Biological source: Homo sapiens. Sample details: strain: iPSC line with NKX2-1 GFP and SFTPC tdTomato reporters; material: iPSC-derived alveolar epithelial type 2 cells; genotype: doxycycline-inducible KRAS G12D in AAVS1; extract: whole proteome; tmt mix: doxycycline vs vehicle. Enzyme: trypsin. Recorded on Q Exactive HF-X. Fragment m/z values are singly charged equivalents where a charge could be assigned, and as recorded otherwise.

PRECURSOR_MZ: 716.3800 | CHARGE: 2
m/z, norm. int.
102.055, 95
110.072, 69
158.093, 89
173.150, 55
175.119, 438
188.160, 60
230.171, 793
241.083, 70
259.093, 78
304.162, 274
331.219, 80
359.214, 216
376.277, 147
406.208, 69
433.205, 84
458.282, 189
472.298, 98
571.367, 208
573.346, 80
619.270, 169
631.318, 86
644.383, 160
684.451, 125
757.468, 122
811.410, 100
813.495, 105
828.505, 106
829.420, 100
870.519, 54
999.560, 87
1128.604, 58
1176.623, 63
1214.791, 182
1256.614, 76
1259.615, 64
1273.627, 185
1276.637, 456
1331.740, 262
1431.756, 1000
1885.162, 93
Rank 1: [+229.1629]-K[+100.0160]LLEGEEER
Conf.: 0.90
Modified residues: a TMT 6/10/11-plex tag on the N-terminus and succinylation on K1
Chemical formula: C58[13C]4H103N14[15N]O23
Precursor error: -0.1 ppm
Cleavages seen: 8 of 8
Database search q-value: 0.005
Observed mass: 1430.745 Da
Stretches of unproven order: none
Assigned peaks: parent at 1431.756, intact tag at 230.171, y1 at 175.119, y2 at 304.162, b2 at 571.367, b1 at 458.282, y5 at 619.270, b3 at 684.451, b4 at 813.495, imm E at 102.055, y1-NH3 at 158.093, b6 at 999.560, y3 at 433.205, b7 at 1128.604, b5 at 870.519